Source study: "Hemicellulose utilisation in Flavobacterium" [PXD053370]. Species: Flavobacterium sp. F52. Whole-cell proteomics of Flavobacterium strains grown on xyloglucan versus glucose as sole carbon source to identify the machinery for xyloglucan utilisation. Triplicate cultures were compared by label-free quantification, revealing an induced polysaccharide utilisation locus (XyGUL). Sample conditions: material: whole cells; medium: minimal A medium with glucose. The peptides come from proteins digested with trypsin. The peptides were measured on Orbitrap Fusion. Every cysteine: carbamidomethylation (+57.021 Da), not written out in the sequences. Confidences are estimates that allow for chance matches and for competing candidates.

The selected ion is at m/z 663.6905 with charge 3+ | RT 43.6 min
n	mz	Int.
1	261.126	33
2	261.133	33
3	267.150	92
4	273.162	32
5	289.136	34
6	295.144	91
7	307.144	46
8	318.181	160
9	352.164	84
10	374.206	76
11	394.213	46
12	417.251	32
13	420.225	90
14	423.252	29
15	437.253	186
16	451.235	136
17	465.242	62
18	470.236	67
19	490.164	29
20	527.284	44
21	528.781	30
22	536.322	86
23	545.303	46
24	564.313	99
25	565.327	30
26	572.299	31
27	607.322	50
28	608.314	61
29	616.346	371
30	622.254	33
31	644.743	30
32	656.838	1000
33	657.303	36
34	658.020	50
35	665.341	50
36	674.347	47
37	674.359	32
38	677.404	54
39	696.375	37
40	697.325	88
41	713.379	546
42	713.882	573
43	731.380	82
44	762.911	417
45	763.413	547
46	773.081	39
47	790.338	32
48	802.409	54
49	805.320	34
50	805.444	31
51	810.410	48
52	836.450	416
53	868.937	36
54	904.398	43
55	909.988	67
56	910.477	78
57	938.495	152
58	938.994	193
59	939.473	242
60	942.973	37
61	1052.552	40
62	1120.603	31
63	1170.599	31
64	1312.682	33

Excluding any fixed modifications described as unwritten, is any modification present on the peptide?
Negative.

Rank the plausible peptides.
LGFFVLPYIHADPVLCK [99%]

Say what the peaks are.
656.838: y11++, 713.882: y12++ M+1, 763.413: y13++ M+1, 713.379: y12++, 762.911: y13++, 836.450: y14++, 616.346: y5, 939.473: y8, 938.994: y16++ M+1, 437.253: a4, 318.181: b3, 938.495: y16++, 451.235: int. GFFV, 564.313: b5, 267.150: int. FF-CO, 295.144: int. FF, 420.225: y3, 697.325: int. PYIHAD, 536.322: a5, 352.164: int. GFF, 731.380: y6, 374.206: int. LPY, 909.988: y15++, 470.236: y8++, 465.242: b4, 608.314: y10++, 677.404: b6, 802.409: y7, 658.020: parent-NH3+++, 307.144: y2, 394.213: int. FFV, 1052.552: y9, 1312.682: y11

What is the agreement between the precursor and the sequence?
Calculated m/z: 663.6937; error: -4.9 ppm.

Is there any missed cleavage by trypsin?
None present.